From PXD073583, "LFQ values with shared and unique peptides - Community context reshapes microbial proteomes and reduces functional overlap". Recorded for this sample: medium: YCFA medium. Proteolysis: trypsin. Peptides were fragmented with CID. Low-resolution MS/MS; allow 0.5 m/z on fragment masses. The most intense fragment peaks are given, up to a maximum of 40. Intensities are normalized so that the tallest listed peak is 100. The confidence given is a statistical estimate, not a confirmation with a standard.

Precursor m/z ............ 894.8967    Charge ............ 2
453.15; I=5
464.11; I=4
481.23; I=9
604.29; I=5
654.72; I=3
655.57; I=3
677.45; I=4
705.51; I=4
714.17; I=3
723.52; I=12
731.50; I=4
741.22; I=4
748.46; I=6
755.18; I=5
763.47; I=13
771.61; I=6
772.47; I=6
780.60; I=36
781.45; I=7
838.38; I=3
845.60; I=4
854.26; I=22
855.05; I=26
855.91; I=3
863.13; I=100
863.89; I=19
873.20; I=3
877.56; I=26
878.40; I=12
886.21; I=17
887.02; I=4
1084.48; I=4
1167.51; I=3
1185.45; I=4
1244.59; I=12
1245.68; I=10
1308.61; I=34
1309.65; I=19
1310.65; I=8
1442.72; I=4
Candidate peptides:
#1 NDNHPM[Oxidation]TEETWATVK: almost certain, 99%
Chemical formula: C75H113N21O28S
Calculated monoisotopic mass: 1787.7785 Da
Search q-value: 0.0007
From protein: Phosphoenolpyruvate carboxykinase (ATP) (pckA, A0A1M6AEM9)
Location: 85-99
Protein's organism: Butyrivibrio fibrisolvens
Precursor neutral mass: 1787.779 Da
Residues whose order the peaks leave open: N1-D2, P5-E9, W11-A12, T13-K15
Identified fragments:
453.15; I=5 <a4+>
464.11; I=4 <b4-NH3+>
481.23; I=9 <b4+>
604.29; I=5 <y5+>
654.72; I=3 <y11++>
655.57; I=3 <unknown>
677.45; I=4 <unknown>
705.51; I=4 <y6+>
714.17; I=3 <unknown>
723.52; I=12 <y12++>
731.50; I=4 <unknown>
741.22; I=4 <unknown>
748.46; I=6 <unknown>
755.18; I=5 <unknown>
763.47; I=13 <b13-H2O++>
771.61; I=6 <unknown>
772.47; I=6 <unknown>
780.60; I=36 <y13++>
781.45; I=7 <unknown>
838.38; I=3 <unknown>
845.60; I=4 <unknown>
854.26; I=22 <unknown>
855.05; I=26 <unknown>
855.91; I=3 <unknown>
863.13; I=100 <unknown>
863.89; I=19 <unknown>
873.20; I=3 <unknown>
877.56; I=26 <unknown>
878.40; I=12 <unknown>
886.21; I=17 <precursor-H2O++>
887.02; I=4 <unknown>
1084.48; I=4 <b9+>
1167.51; I=3 <b10-H2O+>
1185.45; I=4 <b10+>
1244.59; I=12 <unknown>
1245.68; I=10 <unknown>
1308.61; I=34 <y11+>
1309.65; I=19 <y11+ M+1>
1310.65; I=8 <unknown>
1442.72; I=4 <b12+>